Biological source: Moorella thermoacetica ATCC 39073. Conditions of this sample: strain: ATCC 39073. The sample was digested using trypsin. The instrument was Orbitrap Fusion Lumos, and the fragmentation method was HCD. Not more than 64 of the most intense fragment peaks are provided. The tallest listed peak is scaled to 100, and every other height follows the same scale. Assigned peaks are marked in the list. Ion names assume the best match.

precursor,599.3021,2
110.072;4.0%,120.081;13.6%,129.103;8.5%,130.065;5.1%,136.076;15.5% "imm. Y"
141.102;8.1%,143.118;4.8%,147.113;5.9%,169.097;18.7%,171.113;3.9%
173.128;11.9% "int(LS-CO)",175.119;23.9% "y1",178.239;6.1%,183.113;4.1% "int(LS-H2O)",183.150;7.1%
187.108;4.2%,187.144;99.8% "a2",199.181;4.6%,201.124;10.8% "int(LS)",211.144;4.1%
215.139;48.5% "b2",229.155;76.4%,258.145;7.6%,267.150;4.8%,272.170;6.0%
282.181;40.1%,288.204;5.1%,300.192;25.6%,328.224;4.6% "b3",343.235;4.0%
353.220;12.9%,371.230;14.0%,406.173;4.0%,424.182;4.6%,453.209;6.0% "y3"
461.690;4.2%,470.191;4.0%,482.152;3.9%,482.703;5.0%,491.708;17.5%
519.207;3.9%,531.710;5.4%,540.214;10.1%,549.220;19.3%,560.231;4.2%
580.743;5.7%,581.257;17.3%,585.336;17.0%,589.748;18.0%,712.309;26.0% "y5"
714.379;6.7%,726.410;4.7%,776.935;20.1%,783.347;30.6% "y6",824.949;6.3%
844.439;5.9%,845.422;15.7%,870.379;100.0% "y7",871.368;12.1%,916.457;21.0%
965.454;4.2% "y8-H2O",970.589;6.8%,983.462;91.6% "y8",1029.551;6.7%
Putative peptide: TLLSAMQYDR
Posterior probability: 99%
Mods: none
Mass error: +3.1 ppm
Matched intensity: 47%
Precursor neutral mass: 1196.590 Da
Order not shown by the fragments: T1-L2, M6-Q7, Y8-D9